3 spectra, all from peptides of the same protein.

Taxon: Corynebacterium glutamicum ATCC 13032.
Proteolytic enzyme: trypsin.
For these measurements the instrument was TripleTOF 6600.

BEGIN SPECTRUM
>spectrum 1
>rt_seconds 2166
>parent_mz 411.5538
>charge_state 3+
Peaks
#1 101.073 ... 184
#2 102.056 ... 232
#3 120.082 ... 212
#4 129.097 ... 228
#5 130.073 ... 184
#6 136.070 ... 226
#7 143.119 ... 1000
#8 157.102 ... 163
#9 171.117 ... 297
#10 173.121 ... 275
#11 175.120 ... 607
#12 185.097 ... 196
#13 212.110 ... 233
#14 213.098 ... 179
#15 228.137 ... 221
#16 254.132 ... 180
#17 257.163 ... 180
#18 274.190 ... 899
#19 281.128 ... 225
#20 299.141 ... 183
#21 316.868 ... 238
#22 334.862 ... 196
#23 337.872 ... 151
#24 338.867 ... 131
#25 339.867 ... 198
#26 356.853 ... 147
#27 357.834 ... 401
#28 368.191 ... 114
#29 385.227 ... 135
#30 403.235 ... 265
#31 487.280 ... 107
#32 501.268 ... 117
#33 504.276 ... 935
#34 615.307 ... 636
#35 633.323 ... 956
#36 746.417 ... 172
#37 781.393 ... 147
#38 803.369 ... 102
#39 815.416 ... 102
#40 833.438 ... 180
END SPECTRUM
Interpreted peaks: 175.120 is y1; 274.190 is y2; 403.235 is y3; 504.276 is y4; 633.323 is y5; 746.417 is y6; 833.438 is y7; 171.117 is b2; 228.137 is b3; 257.163 is y2-NH3; 385.227 is y3-H2O; 615.307 is y5-H2O; 815.416 is y7-H2O; 143.119 is a2; 102.056 is imm. E
Suggested sequence: AVGATSIETEVR [confident]

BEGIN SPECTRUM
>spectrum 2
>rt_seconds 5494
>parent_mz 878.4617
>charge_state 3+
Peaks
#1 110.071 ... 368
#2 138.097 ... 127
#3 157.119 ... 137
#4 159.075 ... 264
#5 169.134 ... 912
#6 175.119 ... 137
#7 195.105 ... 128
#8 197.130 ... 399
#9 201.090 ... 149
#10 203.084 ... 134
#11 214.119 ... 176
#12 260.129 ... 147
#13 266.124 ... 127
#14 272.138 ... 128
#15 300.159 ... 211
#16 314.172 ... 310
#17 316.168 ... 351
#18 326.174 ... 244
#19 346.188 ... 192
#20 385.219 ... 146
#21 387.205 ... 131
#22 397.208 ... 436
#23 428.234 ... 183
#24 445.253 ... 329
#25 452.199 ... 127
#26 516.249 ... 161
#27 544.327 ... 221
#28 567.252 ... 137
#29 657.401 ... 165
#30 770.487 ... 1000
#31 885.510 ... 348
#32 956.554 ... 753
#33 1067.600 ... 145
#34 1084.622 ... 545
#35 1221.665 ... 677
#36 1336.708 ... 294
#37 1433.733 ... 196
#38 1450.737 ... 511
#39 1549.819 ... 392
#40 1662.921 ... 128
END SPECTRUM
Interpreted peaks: 175.119 is y1; 346.188 is y3; 445.253 is y4; 544.327 is y5; 657.401 is y6; 770.487 is y7; 885.510 is y8; 956.554 is y9; 1084.622 is y10; 1221.665 is y11; 1336.708 is y12; 1450.737 is y13; 1549.819 is y14; 1662.921 is y15; 159.075 is b2; 260.129 is b3; 272.138 is y2-NH3; 1067.600 is y10-NH3; 1433.733 is y13-NH3; 169.134 is internal PV-CO; 197.130 is internal PV; 203.084 is internal MA; 214.119 is internal VN; 266.124 is internal HQ; 300.159 is internal VEA; 314.172 is internal EAL; 316.168 is internal ALM; 326.174 is internal PVE; 387.205 is internal ALMA; 397.208 is internal PVEA; 110.071 is imm. H
Suggested sequence: TGTPVEALMAIVNDHQADLLVVGNR [confident]

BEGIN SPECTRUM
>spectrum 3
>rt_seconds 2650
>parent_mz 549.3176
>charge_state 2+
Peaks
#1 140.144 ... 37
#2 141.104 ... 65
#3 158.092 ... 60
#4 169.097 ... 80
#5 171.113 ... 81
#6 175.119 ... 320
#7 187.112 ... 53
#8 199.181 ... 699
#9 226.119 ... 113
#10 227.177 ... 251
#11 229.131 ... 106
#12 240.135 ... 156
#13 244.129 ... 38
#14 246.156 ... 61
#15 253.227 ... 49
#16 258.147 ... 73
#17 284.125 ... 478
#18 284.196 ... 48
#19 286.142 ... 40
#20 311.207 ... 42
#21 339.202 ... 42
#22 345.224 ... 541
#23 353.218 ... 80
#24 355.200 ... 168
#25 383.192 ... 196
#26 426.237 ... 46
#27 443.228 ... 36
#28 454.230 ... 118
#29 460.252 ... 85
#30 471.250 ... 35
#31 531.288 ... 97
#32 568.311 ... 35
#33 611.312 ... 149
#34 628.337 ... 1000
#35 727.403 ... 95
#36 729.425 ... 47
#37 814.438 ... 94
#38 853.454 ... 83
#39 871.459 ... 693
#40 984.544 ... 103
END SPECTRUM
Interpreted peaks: 175.119 is y1; 246.156 is y2; 345.224 is y3; 460.252 is y4; 531.288 is y5; 628.337 is y6; 727.403 is y7; 814.438 is y8; 871.459 is y9; 984.544 is y10; 227.177 is b2; 284.196 is b3; 158.092 is y1-NH3; 229.131 is y2-NH3; 443.228 is y4-NH3; 611.312 is y6-NH3; 355.200 is y7-H2O++; 853.454 is y9-H2O; 353.218 is b4-H2O; 199.181 is a2; 141.104 is internal PA-CO; 169.097 is internal PA; 171.113 is internal LG; 226.119 is internal GSV-H2O; 244.129 is internal GSV; 284.125 is internal PAD; 383.192 is internal VPAD; 454.230 is internal PADVA
Suggested sequence: LLGSVPADVAR [confident]

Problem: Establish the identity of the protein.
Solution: Universal stress protein UspA and related nucleotide-binding proteins (Cgl1370, Q8NQQ6).

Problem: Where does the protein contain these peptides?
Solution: AVGATSIETEVR (79-90), TGTPVEALMAIVNDHQADLLVVGNR (91-115), LLGSVPADVAR (124-134).

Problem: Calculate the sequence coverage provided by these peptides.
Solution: 33%, that is 48 of 147 residues.